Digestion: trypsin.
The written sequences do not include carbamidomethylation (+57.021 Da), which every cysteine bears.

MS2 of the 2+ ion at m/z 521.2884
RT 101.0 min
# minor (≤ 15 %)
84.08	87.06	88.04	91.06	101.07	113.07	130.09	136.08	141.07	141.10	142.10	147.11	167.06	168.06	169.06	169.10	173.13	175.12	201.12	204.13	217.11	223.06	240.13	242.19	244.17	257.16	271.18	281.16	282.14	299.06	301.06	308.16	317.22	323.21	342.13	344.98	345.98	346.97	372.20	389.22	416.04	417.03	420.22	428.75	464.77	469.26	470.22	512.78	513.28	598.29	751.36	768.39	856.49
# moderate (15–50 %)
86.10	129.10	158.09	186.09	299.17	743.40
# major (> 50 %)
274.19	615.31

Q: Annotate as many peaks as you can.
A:
y1 +R 175.12
y2 +V 274.19
y3 +D 389.22
y5 +PE 615.31
y5++ 308.16
y6 +K 743.40
y6++ 372.20
y7 +L 856.49
y7++ 428.75
b2 +NA 186.09
b3 +L 299.17
b7 768.39
y2-NH3 257.16
y5-NH3 598.29
b2-NH3 169.06
b3-H2O 281.16
b3-NH3 282.14
b7-NH3 751.36
a1 87.06
a2 158.09
a3 271.18
precursor-NH3++ 512.78
int. LK 242.19
int. PED 342.13
int. KPED 470.22
Imm-K-NH3 84.08
Imm-L/I 86.10
Imm-D 88.04
precursor-NH3++ iso1 513.28

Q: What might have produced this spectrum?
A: NALKPEDVR
Est. probability: 99%
Other contenders: -

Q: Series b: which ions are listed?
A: b2, b3 and b7.

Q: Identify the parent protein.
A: Beta-ketoacyl-[acyl-carrier-protein] synthase III (fabH, O24994, Helicobacter pylori), residues 242 to 250.